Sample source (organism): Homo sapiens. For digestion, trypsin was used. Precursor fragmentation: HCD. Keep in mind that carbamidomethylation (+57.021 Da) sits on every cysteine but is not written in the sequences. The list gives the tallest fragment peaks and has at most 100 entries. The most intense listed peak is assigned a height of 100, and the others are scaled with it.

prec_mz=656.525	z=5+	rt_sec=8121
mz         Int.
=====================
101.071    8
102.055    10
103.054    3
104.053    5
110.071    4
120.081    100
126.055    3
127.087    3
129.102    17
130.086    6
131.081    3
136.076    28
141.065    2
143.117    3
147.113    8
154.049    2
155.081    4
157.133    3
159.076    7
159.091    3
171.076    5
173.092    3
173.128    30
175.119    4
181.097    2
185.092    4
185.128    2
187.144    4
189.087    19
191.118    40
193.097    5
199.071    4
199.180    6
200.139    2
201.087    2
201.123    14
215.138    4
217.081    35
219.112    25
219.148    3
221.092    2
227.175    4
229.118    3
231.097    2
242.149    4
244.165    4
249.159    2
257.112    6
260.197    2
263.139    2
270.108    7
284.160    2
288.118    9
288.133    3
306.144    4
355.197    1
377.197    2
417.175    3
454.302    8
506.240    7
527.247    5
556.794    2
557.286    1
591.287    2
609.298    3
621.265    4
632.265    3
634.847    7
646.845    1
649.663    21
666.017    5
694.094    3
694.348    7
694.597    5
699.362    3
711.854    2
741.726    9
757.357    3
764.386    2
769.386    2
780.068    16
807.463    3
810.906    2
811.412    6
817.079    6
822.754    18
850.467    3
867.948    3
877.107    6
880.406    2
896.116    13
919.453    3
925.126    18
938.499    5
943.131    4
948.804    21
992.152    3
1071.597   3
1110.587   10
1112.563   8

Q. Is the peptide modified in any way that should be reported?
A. No modifications to list.

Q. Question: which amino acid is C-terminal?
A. R, arginine.

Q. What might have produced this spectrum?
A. FASEASGYQDNIARLEEEIRHLKDEMAR, probability 99%

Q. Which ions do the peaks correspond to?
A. 101.071 (immonium Q), 102.055 (immonium E), 104.053 (immonium M), 110.071 (immonium H), 120.081 (immonium F), 131.081 (AS-CO internal), 136.076 (immonium Y), 141.065 (AS-H2O internal), 157.133 (IA-CO internal), 159.076 (AS internal), 173.092 (EA-CO internal), 175.119 (y1), 185.128 (IA internal), 189.087 (SE-CO internal), 191.118 (a2), 193.097 (GY-CO internal), 199.071 (SE-H2O internal), 201.087 (EA internal), 217.081 (SE internal), 219.112 (b2), 221.092 (GY internal), 270.108 (ASE-H2O internal), 288.118 (ASE internal), 288.133 (b3-H2O), 306.144 (b3), 377.197 (y3), 417.175 (b4-H2O), 506.240 (y4), 621.265 (y5), 632.265 (b7-H2O), 634.847 (y10++), 666.017 (y16+++), 699.362 (y11++), 741.726 (y18+++), 780.068 (y19+++), 822.754 (y20+++), 877.107 (y21+++), 896.116 (y22+++), 925.126 (b24+++), 948.804 (y24+++)